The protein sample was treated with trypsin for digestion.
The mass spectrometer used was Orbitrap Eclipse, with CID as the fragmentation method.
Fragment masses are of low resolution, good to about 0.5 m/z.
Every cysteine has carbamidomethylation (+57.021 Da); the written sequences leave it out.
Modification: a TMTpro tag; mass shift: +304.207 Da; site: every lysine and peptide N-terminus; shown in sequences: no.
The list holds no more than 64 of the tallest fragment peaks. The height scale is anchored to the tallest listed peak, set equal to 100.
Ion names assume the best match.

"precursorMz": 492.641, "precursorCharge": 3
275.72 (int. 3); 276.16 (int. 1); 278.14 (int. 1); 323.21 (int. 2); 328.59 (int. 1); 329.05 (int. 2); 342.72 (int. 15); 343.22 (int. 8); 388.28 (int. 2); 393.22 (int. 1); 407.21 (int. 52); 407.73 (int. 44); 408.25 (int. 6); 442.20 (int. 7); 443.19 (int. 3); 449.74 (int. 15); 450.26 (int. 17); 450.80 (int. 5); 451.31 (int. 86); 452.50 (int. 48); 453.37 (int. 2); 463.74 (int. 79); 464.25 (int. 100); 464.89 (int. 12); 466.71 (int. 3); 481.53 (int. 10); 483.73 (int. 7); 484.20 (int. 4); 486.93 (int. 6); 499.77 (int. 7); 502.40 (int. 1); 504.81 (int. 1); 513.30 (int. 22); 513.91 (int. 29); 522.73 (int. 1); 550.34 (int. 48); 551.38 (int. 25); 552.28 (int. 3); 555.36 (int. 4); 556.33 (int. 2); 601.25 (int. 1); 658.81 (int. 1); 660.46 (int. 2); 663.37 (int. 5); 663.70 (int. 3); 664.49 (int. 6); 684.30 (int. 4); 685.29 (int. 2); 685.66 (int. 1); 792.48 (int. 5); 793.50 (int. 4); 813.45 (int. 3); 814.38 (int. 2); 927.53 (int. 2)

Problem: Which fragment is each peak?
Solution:
m/z 451.31: y(1)
m/z 550.34: y(2)
m/z 275.72: y(2)++
m/z 663.37: y(3)
m/z 792.48: y(4)
m/z 442.20: b(1)
m/z 555.36: b(2)
m/z 684.30: b(3)
m/z 342.72: b(3)++
m/z 813.45: b(4)
m/z 407.21: b(4)++
m/z 464.25: b(5)++
m/z 513.30: b(6)++
m/z 443.19: b(1) isotope
m/z 685.29: b(3) isotope

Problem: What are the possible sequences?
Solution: HLEELVK
Estimated confidence: 99%
Other candidates: n/a

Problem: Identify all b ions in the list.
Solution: b1, b2, b3, b4, b5 and b6.

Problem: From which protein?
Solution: Probable cytochrome c oxidase subunit 2 (KY5_2141c, A0A291Q615), residues 275 to 281.

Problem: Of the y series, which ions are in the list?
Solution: y1, y2, y3 and y4.

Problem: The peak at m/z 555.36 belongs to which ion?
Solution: Ion: b(2). m/z: 555.36. Corresponds to the first 2 residues (HL), charge 1+.